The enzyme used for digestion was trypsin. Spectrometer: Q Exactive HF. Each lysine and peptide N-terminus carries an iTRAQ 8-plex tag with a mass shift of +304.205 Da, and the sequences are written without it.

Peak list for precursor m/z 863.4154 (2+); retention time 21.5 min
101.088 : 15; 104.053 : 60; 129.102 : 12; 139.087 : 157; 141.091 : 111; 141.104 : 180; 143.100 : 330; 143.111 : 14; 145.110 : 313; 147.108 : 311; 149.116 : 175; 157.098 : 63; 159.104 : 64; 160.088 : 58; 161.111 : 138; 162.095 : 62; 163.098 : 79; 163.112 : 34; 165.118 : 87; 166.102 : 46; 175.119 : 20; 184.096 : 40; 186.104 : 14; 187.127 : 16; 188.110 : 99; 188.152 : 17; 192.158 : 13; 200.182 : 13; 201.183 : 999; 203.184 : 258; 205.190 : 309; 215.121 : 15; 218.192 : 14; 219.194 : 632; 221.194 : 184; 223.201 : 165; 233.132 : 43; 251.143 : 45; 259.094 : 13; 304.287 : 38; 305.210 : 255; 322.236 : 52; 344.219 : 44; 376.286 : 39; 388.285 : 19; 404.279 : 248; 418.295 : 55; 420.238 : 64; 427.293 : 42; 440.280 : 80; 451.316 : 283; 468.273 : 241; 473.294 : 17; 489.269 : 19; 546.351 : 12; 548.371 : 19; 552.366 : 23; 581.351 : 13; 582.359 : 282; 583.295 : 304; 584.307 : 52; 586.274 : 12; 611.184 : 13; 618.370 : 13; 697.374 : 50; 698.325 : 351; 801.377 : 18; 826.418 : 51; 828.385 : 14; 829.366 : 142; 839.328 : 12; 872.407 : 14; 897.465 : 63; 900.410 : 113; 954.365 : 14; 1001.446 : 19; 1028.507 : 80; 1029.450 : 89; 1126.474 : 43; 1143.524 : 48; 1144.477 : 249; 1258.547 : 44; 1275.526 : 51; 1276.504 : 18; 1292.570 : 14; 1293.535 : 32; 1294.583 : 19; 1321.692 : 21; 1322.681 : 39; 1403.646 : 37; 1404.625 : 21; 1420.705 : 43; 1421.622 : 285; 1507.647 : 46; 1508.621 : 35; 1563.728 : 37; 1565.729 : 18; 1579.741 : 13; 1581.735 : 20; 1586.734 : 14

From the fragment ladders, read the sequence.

The precursor appears at m/z 863.4154 with charge 2+; its neutral mass is 1724.816 Da.

Stepping through the y ions from the C-terminus, beginning from water plus a proton (19.018):
y1 451.316: +432.298 = K(+304.21)
y2 582.359: +131.043 = M
y3 697.374: +115.015 = D
y4 826.418: +129.044 = E
y5 897.465: +71.047 = A
y6 1028.507: +131.042 = M
y7 1143.524: +115.017 = D
y8 1258.547: +115.023 = D
End of the y ladder to MH+: 467.28 = Y with the terminal +304.21

b ions read from the N-terminal end; the starting point is a proton (1.007):
b1 468.273: +467.266 = Y with the terminal +304.21
b2 583.295: +115.022 = D
b3 698.325: +115.030 = D
b4 829.366: +131.041 = M
b5 900.410: +71.044 = A
b6 1029.450: +129.040 = E
b7 1144.477: +115.027 = D
b8 1275.526: +131.049 = M
MH+ minus water minus the last b ion: 432.29 = K(+304.21)

The spectrum is assigned to YDDMAEDMK, calculated mass 1724.821 Da.

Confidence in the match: very strong
Fragment ions:
- 451.316: y1
- 582.359: y2
- 697.374: y3
- 826.418: y4
- 897.465: y5
- 1028.507: y6
- 1143.524: y7
- 1258.547: y8
- 468.273: b1
- 583.295: b2
- 698.325: b3
- 829.366: b4
- 900.410: b5
- 1029.450: b6
- 1144.477: b7
- 1275.526: b8
- 1126.474: b7-H2O
- 440.280: a1
- 801.377: a4
- 872.407: a5
- 1001.446: a6
- 104.053: imm(M)
- 305.210: intact tag